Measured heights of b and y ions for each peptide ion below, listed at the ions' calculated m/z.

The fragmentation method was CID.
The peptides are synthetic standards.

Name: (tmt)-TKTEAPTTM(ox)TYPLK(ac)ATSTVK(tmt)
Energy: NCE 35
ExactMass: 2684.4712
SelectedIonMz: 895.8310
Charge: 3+
mz: [376.276, 418.258, 429.250, 475.344, 503.311, 530.298, 559.853, 576.392, 603.815, 608.379, 654.339, 663.424, 689.403, 735.871, 760.440, 764.472, 784.397, 835.509, 840.939, 857.493, 864.476, 925.992, 958.541, 961.511, 963.526, 999.045, 1005.614, 1012.035, 1055.551, 1063.566, 1106.074, 1155.609, 1215.751, 1307.671, 1378.814, 1470.735, 1828.993]
RelativeIntensity: [27, 1, 2, 20, 4, 2, 3, 12, 2, 16, 2, 16, 6, 31, 5, 13, 4, 14, 5, 7, 100, 6, 2, 15, 1, 1, 4, 13, 7, 1, 9, 25, 19, 2, 2, 8, 1]
annotation: ["y1", "y6(2+)", "b6(2+)", "y2", "y7(2+)", "b8(2+)", "y8(2+)", "y3", "b9(2+)", "y9(2+)", "b10(2+)", "y4", "b4", "b11(2+)", "b5", "y5", "b12(2+)", "y6", "b13(2+)", "b6", "y13(2+)", "b14(2+)", "b7", "b15(2+)", "y15(2+)", "y16(2+)", "y7", "b16(2+)", "b17(2+)", "y17(2+)", "b18(2+)", "b19(2+)", "y9", "b10", "y10", "b11", "y14"]

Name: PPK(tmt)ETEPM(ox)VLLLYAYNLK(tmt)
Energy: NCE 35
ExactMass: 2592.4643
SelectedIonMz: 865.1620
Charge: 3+
mz: [376.276, 456.255, 489.360, 500.787, 504.782, 552.371, 557.329, 578.299, 603.403, 613.871, 627.834, 670.413, 681.413, 684.376, 740.918, 766.466, 782.461, 793.465, 797.460, 837.503, 841.991, 878.991, 911.504, 914.510, 996.042, 1000.567, 1008.556, 1021.558, 1053.063, 1109.605, 1113.651, 1155.592, 1200.187, 1226.735, 1254.660, 1339.819, 1367.744, 1480.828, 1593.912]
RelativeIntensity: [41, 5, 29, 2, 2, 5, 5, 5, 52, 4, 14, 7, 7, 36, 88, 77, 9, 4, 100, 79, 16, 34, 32, 84, 36, 62, 4, 5, 41, 62, 18, 4, 4, 9, 5, 2, 4, 2, 2]
annotation: ["y1", "b6(2+)", "y2", "y6(2+)", "b7(2+)", "b3", "y7(2+)", "b8(2+)", "y3", "y8(2+)", "b9(2+)", "y9(2+)", "b4", "b10(2+)", "b11(2+)", "y4", "b5", "y11(2+)", "b12(2+)", "y5", "y12(2+)", "b13(2+)", "b6", "b14(2+)", "b15(2+)", "y6", "b7", "y15(2+)", "b16(2+)", "b17(2+)", "y7", "b8", "y16(2+)", "y8", "b9", "y9", "b10", "b11", "b12"]

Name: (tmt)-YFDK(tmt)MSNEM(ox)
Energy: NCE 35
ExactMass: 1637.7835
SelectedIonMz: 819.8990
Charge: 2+
mz: [393.234, 492.738, 506.797, 540.302, 572.317, 615.833, 623.786, 627.211, 655.329, 672.855, 737.376, 984.469, 1012.587, 1099.496, 1143.627, 1230.659, 1246.565, 1344.702, 1473.745]
RelativeIntensity: [9, 3, 7, 6, 11, 7, 2, 3, 92, 20, 100, 48, 3, 4, 4, 1, 8, 2, 1]
annotation: ["b1", "y6(2+)", "b4(2+)", "b2", "b5(2+)", "b6(2+)", "y8(2+)", "y5", "b3", "b7(2+)", "b8(2+)", "y6", "b4", "y7", "b5", "b6", "y8", "b7", "b8"]

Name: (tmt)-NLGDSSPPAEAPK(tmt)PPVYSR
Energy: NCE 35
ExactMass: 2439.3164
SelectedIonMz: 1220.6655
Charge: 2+
mz: [344.213, 425.214, 457.297, 514.319, 621.336, 622.372, 629.346, 686.893, 716.378, 718.388, 722.411, 770.938, 803.410, 819.464, 861.975, 862.980, 900.462, 906.496, 964.010, 992.521, 997.515, 1008.562, 1049.062, 1068.552, 1075.646, 1090.094, 1133.610, 1172.699, 1197.595, 1243.736, 1268.632, 1365.685, 1372.779, 1443.816, 1540.869, 1637.921, 1722.943, 1724.953, 1811.985, 1927.012, 1984.034]
RelativeIntensity: [3, 3, 11, 7, 4, 9, 100, 2, 24, 74, 2, 6, 57, 19, 3, 6, 4, 50, 3, 3, 2, 2, 6, 11, 6, 2, 8, 72, 36, 75, 23, 1, 10, 6, 15, 62, 28, 24, 36, 1, 5]
annotation: ["b1", "y3", "b2", "b3", "y5", "y9(2+)", "b4", "y10(2+)", "b5", "y6", "y11(2+)", "y12(2+)", "b6", "y13(2+)", "b13(2+)", "y14(2+)", "b7", "y15(2+)", "y16(2+)", "y17(2+)", "b8", "b16(2+)", "y18(2+)", "b9", "y7", "b17(2+)", "b18(2+)", "y8", "b10", "y9", "b11", "b12", "y10", "y11", "y12", "y13", "b13", "y14", "y15", "y16", "y17"]

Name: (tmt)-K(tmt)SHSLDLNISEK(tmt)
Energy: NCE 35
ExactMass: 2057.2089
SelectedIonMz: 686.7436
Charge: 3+
mz: [376.276, 406.263, 449.779, 505.318, 506.321, 563.835, 587.428, 592.350, 620.377, 674.460, 677.398, 705.434, 733.940, 777.456, 811.519, 819.477, 841.978, 932.561, 1047.588, 1126.662, 1160.672, 1247.704]
RelativeIntensity: [8, 9, 8, 7, 12, 100, 2, 38, 19, 3, 30, 13, 35, 5, 1, 15, 4, 22, 6, 1, 2, 2]
annotation: ["y1", "b3(2+)", "b4(2+)", "y2", "b5(2+)", "b6(2+)", "b1", "y3", "b7(2+)", "b2", "b8(2+)", "y4", "b9(2+)", "b10(2+)", "b3", "y5", "b11(2+)", "y6", "y7", "b6", "y8", "y9"]

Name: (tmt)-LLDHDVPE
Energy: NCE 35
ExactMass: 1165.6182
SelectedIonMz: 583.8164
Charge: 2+
mz: [245.113, 344.182, 412.693, 461.763, 510.290, 571.365, 708.424, 823.451, 824.378, 922.520]
RelativeIntensity: [70, 3, 33, 42, 5, 3, 2, 8, 5, 100]
annotation: ["y2", "y3", "y7(2+)", "b6(2+)", "b7(2+)", "b3", "b4", "b5", "y7", "b6"]

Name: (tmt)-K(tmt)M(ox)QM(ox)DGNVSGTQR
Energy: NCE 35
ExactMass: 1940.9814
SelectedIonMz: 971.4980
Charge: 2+
mz: [461.247, 548.279, 587.428, 647.347, 648.328, 734.464, 761.390, 818.411, 820.413, 862.522, 884.442, 933.438, 1124.584, 1208.532, 1355.568, 1394.717, 1767.877]
RelativeIntensity: [3, 3, 7, 1, 1, 1, 1, 100, 3, 4, 2, 4, 36, 1, 1, 1, 2]
annotation: ["y4", "y5", "b1", "y6", "b7(2+)", "b2", "y7", "y8", "b11(2+)", "b3", "b12(2+)", "y9", "b5", "y11", "y12", "b8", "b12"]